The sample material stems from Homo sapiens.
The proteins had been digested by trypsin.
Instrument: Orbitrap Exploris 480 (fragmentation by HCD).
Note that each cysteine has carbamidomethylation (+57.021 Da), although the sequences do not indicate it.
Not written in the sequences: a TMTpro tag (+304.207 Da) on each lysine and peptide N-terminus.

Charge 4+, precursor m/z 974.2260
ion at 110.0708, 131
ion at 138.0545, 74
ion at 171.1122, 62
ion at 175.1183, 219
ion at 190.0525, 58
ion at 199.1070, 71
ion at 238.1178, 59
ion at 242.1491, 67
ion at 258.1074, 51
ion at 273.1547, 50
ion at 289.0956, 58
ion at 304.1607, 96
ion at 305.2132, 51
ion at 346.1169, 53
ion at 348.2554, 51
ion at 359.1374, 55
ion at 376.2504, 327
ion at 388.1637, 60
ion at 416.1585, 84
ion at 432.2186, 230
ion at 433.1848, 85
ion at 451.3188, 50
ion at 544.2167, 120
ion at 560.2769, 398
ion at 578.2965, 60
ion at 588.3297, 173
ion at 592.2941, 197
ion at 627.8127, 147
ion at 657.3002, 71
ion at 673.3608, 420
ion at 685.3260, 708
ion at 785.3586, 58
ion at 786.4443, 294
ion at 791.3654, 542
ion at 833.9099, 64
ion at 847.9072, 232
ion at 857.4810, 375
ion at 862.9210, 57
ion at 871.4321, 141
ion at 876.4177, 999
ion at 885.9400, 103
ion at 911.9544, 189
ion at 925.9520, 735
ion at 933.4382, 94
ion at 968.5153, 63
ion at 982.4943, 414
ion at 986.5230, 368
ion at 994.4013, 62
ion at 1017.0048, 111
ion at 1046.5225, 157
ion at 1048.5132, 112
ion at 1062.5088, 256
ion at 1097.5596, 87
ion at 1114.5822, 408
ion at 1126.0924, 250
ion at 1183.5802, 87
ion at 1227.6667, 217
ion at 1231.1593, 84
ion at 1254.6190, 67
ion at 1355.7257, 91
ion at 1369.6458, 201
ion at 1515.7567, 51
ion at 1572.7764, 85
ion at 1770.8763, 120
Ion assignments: 110.0708 (Imm-H), 171.1122 (LG internal), 175.1183 (y1), 199.1070 (PT internal), 242.1491 (QL internal), 258.1074 (QE internal), 289.0956 (CQ internal), 304.1607 (y2), 305.2132 (intact tag), 346.1169 (GCQ internal), 348.2554 (a1), 359.1374 (CPT internal), 376.2504 (b1), 388.1637 (GGCL internal), 416.1585 (CPTG internal), 432.2186 (y3), 544.2167 (PTGCQ internal), 560.2769 (y4), 588.3297 (b3), 592.2941 (b9++), 627.8127 (b10++), 657.3002 (PTGCQL internal), 673.3608 (y5), 685.3260 (b11++), 786.4443 (y6), 791.3654 (b13++), 847.9072 (b14++), 857.4810 (y7), 876.4177 (b15++), 885.9400 (y15++), 925.9520 (b16++), 933.4382 (b7), 968.5153 (y8-H2O), 982.4943 (b17++), 986.5230 (y8), 1046.5225 (b8), 1062.5088 (b18++), 1097.5596 (y9-NH3), 1114.5822 (y9), 1183.5802 (b9), 1227.6667 (y10), 1254.6190 (b10), 1355.7257 (y11), 1369.6458 (b11), 1515.7567 (y12), 1572.7764 (y13), 1770.8763 (y15)
Best match: APDAGGCLHADPDLGVLCPTGCQLQEALLQQER 99%
PTMs: only the fixed ones | Intensity explained: 86% | Bond coverage: 26 of 32 | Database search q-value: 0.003 | Source protein: Fibrinogen beta chain (FGB, P02675) | Protein positions: 89-121 | Organism: Homo sapiens